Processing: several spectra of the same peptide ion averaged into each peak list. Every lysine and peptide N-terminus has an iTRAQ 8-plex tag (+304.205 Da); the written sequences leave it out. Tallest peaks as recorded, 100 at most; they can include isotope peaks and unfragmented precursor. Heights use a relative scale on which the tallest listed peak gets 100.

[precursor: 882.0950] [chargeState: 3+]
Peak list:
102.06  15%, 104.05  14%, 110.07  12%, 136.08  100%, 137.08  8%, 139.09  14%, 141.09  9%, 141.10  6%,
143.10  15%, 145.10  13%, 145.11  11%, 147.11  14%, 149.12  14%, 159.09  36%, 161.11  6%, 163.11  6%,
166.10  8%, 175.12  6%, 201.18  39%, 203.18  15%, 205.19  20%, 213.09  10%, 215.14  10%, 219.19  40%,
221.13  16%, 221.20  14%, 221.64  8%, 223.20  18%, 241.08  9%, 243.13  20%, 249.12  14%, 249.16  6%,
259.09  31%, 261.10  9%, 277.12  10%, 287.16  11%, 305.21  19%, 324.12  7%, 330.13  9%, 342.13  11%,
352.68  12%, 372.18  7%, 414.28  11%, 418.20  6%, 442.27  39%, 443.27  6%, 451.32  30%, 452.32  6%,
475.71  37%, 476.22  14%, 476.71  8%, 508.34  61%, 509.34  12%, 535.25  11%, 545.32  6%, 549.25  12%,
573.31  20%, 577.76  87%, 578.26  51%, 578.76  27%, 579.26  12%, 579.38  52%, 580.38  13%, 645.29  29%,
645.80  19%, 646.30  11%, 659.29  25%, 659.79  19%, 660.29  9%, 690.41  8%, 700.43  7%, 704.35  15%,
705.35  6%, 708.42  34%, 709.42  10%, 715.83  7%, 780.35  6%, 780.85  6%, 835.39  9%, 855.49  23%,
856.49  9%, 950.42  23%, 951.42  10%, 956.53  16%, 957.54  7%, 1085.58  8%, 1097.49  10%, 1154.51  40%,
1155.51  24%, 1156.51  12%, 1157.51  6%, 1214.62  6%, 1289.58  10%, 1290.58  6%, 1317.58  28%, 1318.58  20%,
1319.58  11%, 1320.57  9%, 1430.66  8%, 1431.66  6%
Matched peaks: y1 (451.32), y2 (508.34), y3 (579.38), y4 (708.42), y5 (855.49), y6 (956.53), y7 (1085.58), y8 (1214.62), b1 (442.27), b1 2+ (221.64), b2 (573.31), b2 2+ (287.16), b3 (704.35), b3 2+ (352.68), b4 (835.39), b4 2+ (418.20), b5 (950.42), b5 2+ (475.71), b6 (1097.49), b6 2+ (549.25), b7 (1154.51), b7 2+ (577.76), b8 (1317.58), b8 2+ (659.29), b9 (1430.66), b9 2+ (715.83), b10 2+ (780.35), y4-H2O (690.41), a1 (414.28), a2 (545.32), a8 (1289.58), internal LE-CO (215.14), internal TF-CO (221.13), internal EE-H2O (241.08), internal LE (243.13), internal TF (249.12), internal EE (259.09), internal FE (277.12), internal LEE (372.18), imm(E) (102.06), imm(M) (104.05), imm(H) (110.07), imm(Y) (136.08), tag ion (305.21), imm(Y) isotope (137.08), b1 isotope (443.27), y1 isotope (452.32), b5 2+ isotope (476.22), b5 2+ 2nd isotope (476.71), y2 isotope (509.34), b7 2+ isotope (578.26), b7 2+ 2nd isotope (578.76), b7 2+ 3rd isotope (579.26), y3 isotope (580.38), b8 2+ isotope (659.79), b8 2+ 2nd isotope (660.29), b3 isotope (705.35), y4 isotope (709.42), b10 2+ isotope (780.85), y5 isotope (856.49), b5 isotope (951.42), y6 isotope (957.54), b7 isotope (1155.51), b7 2nd isotope (1156.51), b7 3rd isotope (1157.51), a8 isotope (1290.58), b8 isotope (1318.58), b8 2nd isotope (1319.58), b8 3rd isotope (1320.57), b9 isotope (1431.66)
Proposed peptides:
- HMMMDFGYLEETFEAGK, probability 0.99
Molecular formula: C104[13C]14H178N26[15N]2O34S3
Intensity explained: 75%
Bond coverage: 16 of 16

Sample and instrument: Species sampled: Escherichia coli. Which fragmentation method? HCD.